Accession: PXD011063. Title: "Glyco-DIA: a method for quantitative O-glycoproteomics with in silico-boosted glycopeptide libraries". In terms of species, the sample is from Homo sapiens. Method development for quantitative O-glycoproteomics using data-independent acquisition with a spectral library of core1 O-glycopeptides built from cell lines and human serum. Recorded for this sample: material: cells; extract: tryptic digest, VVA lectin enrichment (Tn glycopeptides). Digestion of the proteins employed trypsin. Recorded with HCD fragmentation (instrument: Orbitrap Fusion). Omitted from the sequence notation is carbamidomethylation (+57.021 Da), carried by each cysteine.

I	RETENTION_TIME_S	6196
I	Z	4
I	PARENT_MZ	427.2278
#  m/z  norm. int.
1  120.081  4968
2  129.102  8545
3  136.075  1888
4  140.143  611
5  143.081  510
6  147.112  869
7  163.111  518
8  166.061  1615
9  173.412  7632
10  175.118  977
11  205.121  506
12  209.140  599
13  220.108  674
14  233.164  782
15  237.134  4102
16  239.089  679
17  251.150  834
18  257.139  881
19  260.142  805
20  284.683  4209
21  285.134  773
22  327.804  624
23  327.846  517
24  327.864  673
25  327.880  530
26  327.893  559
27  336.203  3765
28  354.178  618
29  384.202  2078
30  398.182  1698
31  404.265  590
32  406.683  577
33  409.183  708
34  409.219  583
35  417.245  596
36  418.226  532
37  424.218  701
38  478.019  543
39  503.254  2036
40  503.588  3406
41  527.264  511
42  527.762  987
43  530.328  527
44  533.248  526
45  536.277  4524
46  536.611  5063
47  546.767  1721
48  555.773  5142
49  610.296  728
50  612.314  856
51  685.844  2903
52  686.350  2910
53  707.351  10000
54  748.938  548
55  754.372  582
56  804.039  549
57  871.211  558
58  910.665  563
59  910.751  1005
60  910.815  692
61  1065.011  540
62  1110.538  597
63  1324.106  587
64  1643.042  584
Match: VVHFLGSMKPWNYK - 99%
PTMs: none
Formula: C82H120N20O18S
Mass error: +0.6 ppm
Share of listed intensity explained: 62%
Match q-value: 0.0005
Protein match: Glycogenin-2 (GYG2, O15488)
Residues: 243-256
What each peak is: y1 at 147.11; y3 at 424.22; y4 at 610.30; y5 at 707.35; y5 2+ at 354.18; y6 2+ at 418.23; y8 2+ at 527.26; y9 at 1110.54; y9 2+ at 555.77; y10 2+ at 612.31; y11 2+ at 685.84; y12 2+ at 754.37; y12 3+ at 503.25; y13 3+ at 536.28; b3 at 336.20; y1-H2O at 129.10; y9-H2O 2+ at 546.77; internal-VHF at 384.20; internal-PWN at 398.18; imm F at 120.08; imm Y at 136.08; y12 3+ isotope at 503.59; y13 3+ isotope at 536.61; y11 2+ isotope at 686.35